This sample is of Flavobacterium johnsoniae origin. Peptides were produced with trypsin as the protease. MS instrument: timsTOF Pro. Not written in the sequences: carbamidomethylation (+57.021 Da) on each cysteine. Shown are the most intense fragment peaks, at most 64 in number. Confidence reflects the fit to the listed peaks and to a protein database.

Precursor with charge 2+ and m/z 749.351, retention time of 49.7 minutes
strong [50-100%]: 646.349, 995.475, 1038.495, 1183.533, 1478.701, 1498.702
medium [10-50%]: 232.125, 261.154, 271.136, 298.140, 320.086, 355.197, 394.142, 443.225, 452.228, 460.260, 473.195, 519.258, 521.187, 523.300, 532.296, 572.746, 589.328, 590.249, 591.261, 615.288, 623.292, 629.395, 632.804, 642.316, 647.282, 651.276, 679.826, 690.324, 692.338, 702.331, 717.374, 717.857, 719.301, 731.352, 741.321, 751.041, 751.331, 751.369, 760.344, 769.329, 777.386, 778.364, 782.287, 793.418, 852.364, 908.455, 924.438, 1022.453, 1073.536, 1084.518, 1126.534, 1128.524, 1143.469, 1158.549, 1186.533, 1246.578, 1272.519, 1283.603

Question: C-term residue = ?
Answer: Lysine [K].

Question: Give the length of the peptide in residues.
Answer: It contains 15 residues.

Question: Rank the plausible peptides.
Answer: NTVGSMDFGGSALNK, 0.98

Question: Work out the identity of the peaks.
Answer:
261.154: y2+
298.140: b3-NH3+
394.142: int. MDF
589.328: y6+
590.249: b6+
632.804: y13-H2O++
646.349: y7+
692.338: y14++
793.418: y8+
852.364: b8+
908.455: y9+
1022.453: y10-NH3+
1126.534: y11+
1183.533: y12+

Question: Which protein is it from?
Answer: Glycosyl-hydrolase 97 C-terminal, oligomerisation (SAMN05444388_11730, A0A1M5VFI7), residues 484 to 498.

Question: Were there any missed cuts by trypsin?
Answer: Missed sites: 0.